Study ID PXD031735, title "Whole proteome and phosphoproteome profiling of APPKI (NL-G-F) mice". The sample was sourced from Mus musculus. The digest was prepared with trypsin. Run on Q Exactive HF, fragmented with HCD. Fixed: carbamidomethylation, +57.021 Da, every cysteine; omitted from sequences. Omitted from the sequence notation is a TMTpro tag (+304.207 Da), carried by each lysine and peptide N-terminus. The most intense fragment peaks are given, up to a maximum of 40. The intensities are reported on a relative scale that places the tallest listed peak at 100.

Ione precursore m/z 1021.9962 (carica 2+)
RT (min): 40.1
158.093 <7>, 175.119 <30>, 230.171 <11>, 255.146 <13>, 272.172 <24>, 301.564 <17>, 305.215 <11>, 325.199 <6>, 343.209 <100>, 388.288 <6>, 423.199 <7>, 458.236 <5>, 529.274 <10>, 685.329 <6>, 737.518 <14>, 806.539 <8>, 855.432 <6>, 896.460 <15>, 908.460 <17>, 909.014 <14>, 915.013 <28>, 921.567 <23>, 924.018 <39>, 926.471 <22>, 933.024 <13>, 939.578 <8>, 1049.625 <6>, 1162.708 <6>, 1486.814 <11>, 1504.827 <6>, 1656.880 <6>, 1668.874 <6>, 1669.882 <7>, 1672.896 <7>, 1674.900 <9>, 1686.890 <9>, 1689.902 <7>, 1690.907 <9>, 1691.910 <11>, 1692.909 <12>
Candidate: KS[Phospho]DAGISS[Phospho]ADAPR 0.60 or KS[Phospho]DAGIS[Phospho]SADAPR 0.35
Species: Mus musculus; Precursor neutral mass: 2041.978 Da
Annotation, assuming the first: 175.119 y1 | 272.172 y2 | 343.209 y3 | 458.236 y4 | 529.274 y5 | 737.518 b1 | 158.093 y1-NH3 | 255.146 y2-NH3 | 325.199 y3-H2O | 685.329 y7-H3PO4 | 855.432 y9-H3PO4 | 926.471 y10-H3PO4 | 806.539 b2-H3PO4 | 921.567 b3-H3PO4 | 1049.625 b5-H3PO4 | 1162.708 b6-H3PO4 | 305.215 intact tag